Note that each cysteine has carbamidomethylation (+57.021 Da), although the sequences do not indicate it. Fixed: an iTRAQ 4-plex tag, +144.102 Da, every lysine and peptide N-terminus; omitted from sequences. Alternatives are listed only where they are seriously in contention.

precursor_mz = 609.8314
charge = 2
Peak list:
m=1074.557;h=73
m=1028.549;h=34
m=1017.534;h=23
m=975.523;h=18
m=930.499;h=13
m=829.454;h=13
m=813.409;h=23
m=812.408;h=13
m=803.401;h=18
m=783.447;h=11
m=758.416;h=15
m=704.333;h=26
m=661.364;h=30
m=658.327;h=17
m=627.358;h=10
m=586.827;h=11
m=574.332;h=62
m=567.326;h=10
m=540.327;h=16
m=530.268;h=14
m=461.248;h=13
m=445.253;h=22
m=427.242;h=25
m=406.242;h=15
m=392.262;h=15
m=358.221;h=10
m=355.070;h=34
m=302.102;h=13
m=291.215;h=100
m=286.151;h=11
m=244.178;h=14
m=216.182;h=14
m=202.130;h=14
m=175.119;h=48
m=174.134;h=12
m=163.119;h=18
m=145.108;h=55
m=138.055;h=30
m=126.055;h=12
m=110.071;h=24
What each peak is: 175.119 (y1+ +R), 758.416 (y6+), 829.454 (y7+ +A), 930.499 (y8+ +T), 1017.534 (y9+ +S), 202.130 (b1+ +G), 461.248 (b4+ +STA), 704.333 (b6+ +S(fo)Q), 803.401 (b7+ +V), 286.151 (y2-NH3+), 174.134 (a1+), 145.108 (whole tag)
Candidate: GSTAS(fo)QVLQR (prob. 0.80)
Measured neutral mass: 1217.648 Da

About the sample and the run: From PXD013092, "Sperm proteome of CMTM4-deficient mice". The biological source of the sample is Mus musculus. Proteins were digested with trypsin. Instrument used: Q Exactive.